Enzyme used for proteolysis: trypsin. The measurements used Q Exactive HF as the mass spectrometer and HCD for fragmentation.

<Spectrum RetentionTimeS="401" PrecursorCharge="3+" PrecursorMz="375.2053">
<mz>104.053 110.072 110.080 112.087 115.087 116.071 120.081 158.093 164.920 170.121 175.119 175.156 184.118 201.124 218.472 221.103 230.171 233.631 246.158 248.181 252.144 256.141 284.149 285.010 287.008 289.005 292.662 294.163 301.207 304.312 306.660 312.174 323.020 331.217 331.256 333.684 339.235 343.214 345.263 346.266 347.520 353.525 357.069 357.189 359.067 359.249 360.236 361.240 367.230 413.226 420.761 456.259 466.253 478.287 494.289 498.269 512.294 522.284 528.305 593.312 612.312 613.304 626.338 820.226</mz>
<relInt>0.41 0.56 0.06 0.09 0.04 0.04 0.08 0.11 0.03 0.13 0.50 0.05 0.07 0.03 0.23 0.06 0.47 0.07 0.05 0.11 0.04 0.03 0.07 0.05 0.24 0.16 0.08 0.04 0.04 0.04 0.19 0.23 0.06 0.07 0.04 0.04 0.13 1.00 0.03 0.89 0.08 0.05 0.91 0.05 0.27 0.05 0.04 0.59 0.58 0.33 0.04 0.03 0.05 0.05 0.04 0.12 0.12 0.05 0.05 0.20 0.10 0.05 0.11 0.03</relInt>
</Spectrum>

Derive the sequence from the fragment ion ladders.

Neutral precursor mass: 1122.594 Da, from m/z 375.2053 at charge 3+.

The y series goes from the C-terminus, and its starting value is water plus a proton (19.018):
y1 175.119: +156.101 = R
y3 413.226: +238.107 = a gap that fits H + T (order open)
y4 512.294: +99.068 = V
y5 626.338: +114.044 = N
Mass difference, last y ion to MH+: 497.26 = a gap that fits H + M, after taking off the terminal +229.16 (order open)

The b ladder begins at 1.007 (a proton) and is read from the N-terminus:
b1 367.230: +366.223 = H with the terminal +229.16
b2 498.269: +131.039 = M
b3 612.312: +114.043 = N

Reading, N- to C-terminus: [TMT6plex]-HMNV[gap 238.107]R (unresolved stretches are given as masses).

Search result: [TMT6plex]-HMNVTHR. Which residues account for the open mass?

238.107 Da is TH, whose residues add up to 238.107.
Total: 1122.592 Da calculated, 1122.594 Da from the precursor.

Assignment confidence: firm
Peak identities: 104.053 = immonium M, 110.072 = immonium H, 112.087 = immonium R-NH3, 158.093 = y1-NH3, 175.119 = y1, 184.118 = b1 2+, 230.171 = tag ion, 306.660 = b3 2+, 339.235 = a1, 367.230 = b1, 413.226 = y3, 494.289 = y4-H2O, 498.269 = b2, 512.294 = y4, 612.312 = b3, 626.338 = y5